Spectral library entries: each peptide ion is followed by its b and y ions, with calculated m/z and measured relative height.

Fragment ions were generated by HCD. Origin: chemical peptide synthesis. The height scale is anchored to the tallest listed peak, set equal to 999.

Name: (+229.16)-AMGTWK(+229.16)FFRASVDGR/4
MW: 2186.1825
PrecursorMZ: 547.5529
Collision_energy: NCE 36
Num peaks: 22
175.119 80 y1+
232.140 999 y2+
301.207 50 b1+
347.167 30 y3+
432.248 30 b2+
446.236 30 y4+
489.269 30 b3+
527.775 10 y9++
528.636 60 b9+++
533.268 70 y5+
552.315 10 b10+++
567.331 230 b6++
581.325 30 b11+++
585.988 10 y13+++
590.317 80 b4+
604.305 110 y6+
614.348 30 b12+++
629.668 40 y14+++
640.865 90 b7++
652.690 629 b13+++
671.698 90 b14+++
714.399 30 b8++

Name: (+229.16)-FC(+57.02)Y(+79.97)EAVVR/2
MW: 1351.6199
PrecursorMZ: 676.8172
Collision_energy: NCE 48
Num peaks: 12
175.119 999 y1+
274.187 220 y2+
373.256 80 y3+
377.239 290 b1+
444.293 220 y4+
537.269 300 b2+
573.336 30 y5+
780.299 100 b3+
816.365 10 y6+
909.342 210 b4+
976.396 20 y7+
980.379 80 b5+

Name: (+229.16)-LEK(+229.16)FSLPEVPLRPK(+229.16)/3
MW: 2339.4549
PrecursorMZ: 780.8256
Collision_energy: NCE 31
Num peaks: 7
469.821 999 y6++
582.869 125 y8++
588.873 375 b6++
701.921 125 b8++
751.455 125 b9++
1164.730 250 y8+
1402.835 375 b8+

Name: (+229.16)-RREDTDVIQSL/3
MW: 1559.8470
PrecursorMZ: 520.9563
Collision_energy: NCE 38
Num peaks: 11
132.102 160 y1+
219.134 170 y2+
271.690 20 b2++
386.271 10 b1+
393.725 140 b4++
444.248 20 b5++
501.762 999 b6++
551.296 470 b7++
607.838 300 b8++
671.867 180 b9++
715.383 20 b10++

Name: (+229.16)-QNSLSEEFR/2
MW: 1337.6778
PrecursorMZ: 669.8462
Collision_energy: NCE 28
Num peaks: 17
175.119 280 y1+
322.187 999 y2+
358.229 200 b1+
434.214 20 y7++
451.230 170 y3+
472.272 70 b2+
559.304 70 b3+
580.273 20 y4+
667.305 40 y5+
672.388 120 b4+
759.420 60 b5+
780.389 20 y6+
867.421 30 y7+
888.462 130 b6+
981.464 80 y8+
1017.505 300 b7+
1164.573 50 b8+

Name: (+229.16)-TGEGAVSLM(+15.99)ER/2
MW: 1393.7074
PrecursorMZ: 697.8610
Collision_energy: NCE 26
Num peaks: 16
175.119 999 y1+
304.162 91 y2+
331.218 545 b1+
388.239 91 b2+
517.282 818 b3+
574.303 91 b4+
645.341 272 b5+
651.313 182 y5+
744.409 636 b6+
750.381 91 y6+
831.441 363 b7+
878.440 636 y8+
944.525 454 b8+
1064.504 454 y10+
1091.560 182 b9+
1220.603 545 b10+

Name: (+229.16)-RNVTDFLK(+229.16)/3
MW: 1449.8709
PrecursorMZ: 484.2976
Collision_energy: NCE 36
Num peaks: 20
193.639 40 b1++
250.661 100 b2++
300.195 20 b3++
350.719 50 b4++
376.276 460 y1+
386.271 20 b1+
408.232 999 b5++
481.766 90 b6++
489.360 290 y2+
500.314 10 b2+
538.309 50 b7++
636.428 390 y3+
700.430 10 b4+
751.455 120 y4+
815.457 140 b5+
852.503 50 y5+
951.571 20 y6+
962.526 60 b6+
1065.614 10 y7+
1075.610 30 b7+

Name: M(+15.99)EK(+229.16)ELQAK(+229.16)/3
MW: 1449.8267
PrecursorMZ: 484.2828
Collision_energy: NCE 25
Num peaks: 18
277.085 75 b2+
288.189 75 y3++
317.675 200 b3++
344.731 50 y4++
376.276 375 y1+
382.197 500 b4++
438.739 375 b5++
447.313 949 y2+
502.768 250 b6++
538.286 50 b7++
575.371 999 y3+
587.882 200 y6++
634.343 50 b3+
652.403 25 y7++
688.456 175 y4+
763.386 100 b4+
817.498 75 y5+
876.470 100 b5+

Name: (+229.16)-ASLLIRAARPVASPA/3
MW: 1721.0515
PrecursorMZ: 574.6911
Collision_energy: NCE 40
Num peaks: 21
187.108 999 y2+
274.140 100 y3+
301.207 70 b1+
388.239 90 b2+
442.300 100 b6++
501.323 320 b3+
513.337 70 b8++
541.298 20 y6+
554.833 40 y11++
591.388 30 b9++
611.375 20 y12++
614.407 300 b4+
639.914 20 b10++
689.448 20 b11++
697.399 20 y7+
711.433 70 y14++
724.967 30 b12++
727.492 70 b5+
768.436 100 y8+
839.473 160 y9+
1334.827 30 y13+